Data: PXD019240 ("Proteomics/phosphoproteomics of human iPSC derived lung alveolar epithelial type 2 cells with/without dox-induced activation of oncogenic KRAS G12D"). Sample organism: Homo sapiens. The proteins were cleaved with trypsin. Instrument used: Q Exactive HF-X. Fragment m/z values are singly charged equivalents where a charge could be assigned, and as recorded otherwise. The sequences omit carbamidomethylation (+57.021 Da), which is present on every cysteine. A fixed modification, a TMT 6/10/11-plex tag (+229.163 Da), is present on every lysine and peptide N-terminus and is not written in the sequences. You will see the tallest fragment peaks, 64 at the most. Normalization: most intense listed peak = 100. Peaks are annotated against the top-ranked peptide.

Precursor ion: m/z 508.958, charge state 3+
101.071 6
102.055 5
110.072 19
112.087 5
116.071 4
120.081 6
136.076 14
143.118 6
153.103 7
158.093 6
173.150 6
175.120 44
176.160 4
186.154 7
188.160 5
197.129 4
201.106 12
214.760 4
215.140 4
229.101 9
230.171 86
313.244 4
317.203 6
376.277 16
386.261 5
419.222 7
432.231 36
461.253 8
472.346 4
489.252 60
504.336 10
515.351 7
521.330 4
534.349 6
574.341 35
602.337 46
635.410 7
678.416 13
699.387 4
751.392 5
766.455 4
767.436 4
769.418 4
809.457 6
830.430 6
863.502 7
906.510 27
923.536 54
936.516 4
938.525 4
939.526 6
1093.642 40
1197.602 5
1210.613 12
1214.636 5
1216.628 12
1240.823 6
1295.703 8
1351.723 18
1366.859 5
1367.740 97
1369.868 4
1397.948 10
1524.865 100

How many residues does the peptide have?
The peptide has 9 residues.

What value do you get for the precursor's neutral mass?
1523.852 Da, calculated as (m/z − 1.00728) × 3.

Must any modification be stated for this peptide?
None.

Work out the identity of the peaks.
y(1) (175.120) | y(5) (923.536) | y(7) (1093.642) | b(1) (317.203) | b(2) (432.231) | b(3) (489.252) | b(4) (602.337) | b(5) (699.387) | b(6) (830.430) | y(1)-NH3 (158.093) | y(2)-NH3 (515.351) | y(3)-NH3 (678.416) | y(4)-NH3 (809.457) | y(5)-NH3 (906.510) | a(3) (461.253) | a(4) (574.341) | parent (1524.865) | immonium R-NH3 (112.087) | immonium Y (136.076) | whole tag (230.171)

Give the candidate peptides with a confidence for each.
{"SDGIPMYKR": 0.99}

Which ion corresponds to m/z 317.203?
You are looking at b(1) at m/z 317.203, which corresponds to the first residue (S), charge 1+.

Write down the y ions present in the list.
y1, y5 and y7.

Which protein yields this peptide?
Testin (TES, Q9UGI8), residues 81 to 89.